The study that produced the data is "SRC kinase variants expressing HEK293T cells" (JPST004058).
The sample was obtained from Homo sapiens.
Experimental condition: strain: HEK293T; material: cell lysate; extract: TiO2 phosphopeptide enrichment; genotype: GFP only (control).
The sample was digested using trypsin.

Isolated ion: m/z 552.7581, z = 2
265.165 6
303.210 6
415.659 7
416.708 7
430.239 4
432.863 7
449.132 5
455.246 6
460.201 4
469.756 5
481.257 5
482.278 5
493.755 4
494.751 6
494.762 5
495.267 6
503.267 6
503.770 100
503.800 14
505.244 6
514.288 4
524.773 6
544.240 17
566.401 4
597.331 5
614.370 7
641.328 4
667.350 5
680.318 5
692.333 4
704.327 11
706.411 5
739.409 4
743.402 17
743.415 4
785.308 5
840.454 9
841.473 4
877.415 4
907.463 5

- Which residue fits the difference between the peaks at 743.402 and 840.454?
  The peaks are 97.052 apart, matching proline (P) with residue mass 97.053.

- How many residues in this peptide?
  The peptide has 9 residues.

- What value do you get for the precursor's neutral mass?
  The m/z less the proton mass (1.00728), all multiplied by 2, is 1103.502 Da.

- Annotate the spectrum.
  303.21,y(2)
614.37,y(5)
743.40,y(6)
840.45,y(7)
597.33,y(5)-NH3
704.33,b(7)-H3PO4
416.71,b(8)-H3PO4^2
503.77,precursor-H3PO4^2
544.24,precursor-NH3^2

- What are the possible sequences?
  S[Phospho]PPEPVDKR (confident, 99%)

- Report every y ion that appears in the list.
  y2, y5, y6 and y7.

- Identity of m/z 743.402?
  Identity of m/z 743.402: y(6) - the last 6 residues (EPVDKR), charge 1+.

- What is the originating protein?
  Trinucleotide repeat-containing gene 18 protein (TNRC18, O15417), residues 2375 to 2383.

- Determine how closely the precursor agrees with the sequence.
  Against the calculated m/z of 552.7579, the error is +0.4 ppm.